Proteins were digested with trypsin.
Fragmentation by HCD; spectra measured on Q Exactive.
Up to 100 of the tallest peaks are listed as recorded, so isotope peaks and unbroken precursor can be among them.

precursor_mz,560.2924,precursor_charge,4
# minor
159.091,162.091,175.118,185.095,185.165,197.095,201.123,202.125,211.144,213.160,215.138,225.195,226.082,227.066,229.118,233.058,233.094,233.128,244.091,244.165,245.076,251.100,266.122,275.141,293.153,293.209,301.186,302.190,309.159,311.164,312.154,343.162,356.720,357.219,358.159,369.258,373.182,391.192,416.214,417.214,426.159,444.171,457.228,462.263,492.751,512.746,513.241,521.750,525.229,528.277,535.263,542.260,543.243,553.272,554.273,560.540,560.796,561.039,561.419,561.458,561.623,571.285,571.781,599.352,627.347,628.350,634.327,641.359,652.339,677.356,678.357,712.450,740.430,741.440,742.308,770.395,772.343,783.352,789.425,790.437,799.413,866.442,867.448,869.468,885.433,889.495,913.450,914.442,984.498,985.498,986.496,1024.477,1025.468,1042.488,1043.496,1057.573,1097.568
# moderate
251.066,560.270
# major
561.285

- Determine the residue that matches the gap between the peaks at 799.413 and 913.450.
  Between the peaks lies a gap of 114.037, matching asparagine (N), for which the residue mass is 114.043.

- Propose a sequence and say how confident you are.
  VLREELEDIVENFVHN[+0.9840]GPK, 99%

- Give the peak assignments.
  244.165 y2 | 301.186 y3 | 416.214 y4 | 553.272 y5 | 185.095 y5+++ | 652.339 y6 | 799.413 y7 | 913.450 y8 | 457.228 y8++ | 1042.488 y9 | 521.750 y9++ | 571.285 y10++ | 213.160 b2 | 369.258 b3 | 627.347 b5 | 740.430 b6 | 869.468 b7 | 984.498 b8 | 492.751 b8++ | 1097.568 b9 | 1024.477 y9-H2O | 512.746 y9-H2O++ | 513.241 y9-NH3++ | 185.165 a2 | 599.352 a5 | 343.162 internal VEN | 358.159 internal LED | 528.277 internal LREE | 302.190 y3 iso1 | 417.214 y4 iso1 | 554.273 y5 iso1 | 571.781 y10++ iso1 | 628.350 b5 iso1 | 985.498 b8 iso1 | 986.496 b8 iso2 | 1043.496 y9 iso1

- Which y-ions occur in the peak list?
  y2, y3, y4, y5, y6, y7, y8, y9 and y10.

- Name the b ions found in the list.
  b2, b3, b5, b6, b7, b8 and b9.